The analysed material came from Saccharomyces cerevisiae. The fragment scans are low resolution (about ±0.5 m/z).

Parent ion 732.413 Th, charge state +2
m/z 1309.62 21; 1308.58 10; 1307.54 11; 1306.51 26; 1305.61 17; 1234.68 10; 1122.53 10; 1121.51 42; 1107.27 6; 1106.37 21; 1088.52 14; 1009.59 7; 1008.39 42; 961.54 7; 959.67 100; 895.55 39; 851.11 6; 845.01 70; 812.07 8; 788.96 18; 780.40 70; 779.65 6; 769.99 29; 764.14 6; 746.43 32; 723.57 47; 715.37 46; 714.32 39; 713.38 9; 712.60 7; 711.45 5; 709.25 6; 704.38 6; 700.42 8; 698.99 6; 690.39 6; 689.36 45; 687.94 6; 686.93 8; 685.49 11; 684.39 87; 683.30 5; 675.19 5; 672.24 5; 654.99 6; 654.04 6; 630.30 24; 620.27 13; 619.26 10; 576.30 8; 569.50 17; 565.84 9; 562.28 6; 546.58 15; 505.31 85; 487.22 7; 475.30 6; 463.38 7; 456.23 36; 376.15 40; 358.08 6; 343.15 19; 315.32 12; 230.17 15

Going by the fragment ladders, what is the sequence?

The neutral mass calculated from the precursor m/z 732.413 and charge 2+ is 1462.811 Da.

y series read C-terminus first; origin at water plus a proton (19.018):
y1 376.15: +357.13 = K(+229.16)
y2 505.31: +129.16 = E
y3 620.27: +114.96 = D
y4 780.40: +160.13 = C(+57.02)
y5 895.55: +115.15 = D
y6 1008.39: +112.84 = L/I
y7 1121.51: +113.12 = L/I
The last y ion falls 342.31 short of MH+, which corresponds to L/I with the terminal +229.16

b ladder, starting at 1.007 for a proton, read from the N-terminus:
b1 343.15: +342.14 = L/I with the terminal +229.16
b2 456.23: +113.08 = L/I
b3 569.50: +113.27 = L/I
b4 684.39: +114.89 = D
b6 959.67: +275.28 = maybe C(+57.02) + D, or F + Q, or M(+15.99) + Q; order not shown
b7 1088.52: +128.85 = E
From the last b ion to the whole peptide (MH+ - H2O): 357.29 = K(+229.16)

With a calculated mass of 1462.811 Da, (tmt)-IILDC(cam)DEK(tmt) is the matched peptide. These steps cannot tell L from I.

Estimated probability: 0.99
What each peak is:
315.32,a1
343.15,b1
358.08,y1-H2O
376.15,y1
456.23,b2
487.22,y2-H2O
505.31,y2
569.50,b3
620.27,y3
684.39,b4
685.49,b4 13C
723.57,prec-H2O^2
780.40,y4
895.55,y5
959.67,b6
1008.39,y6
1009.59,y6 13C
1088.52,b7
1121.51,y7
1122.53,y7 13C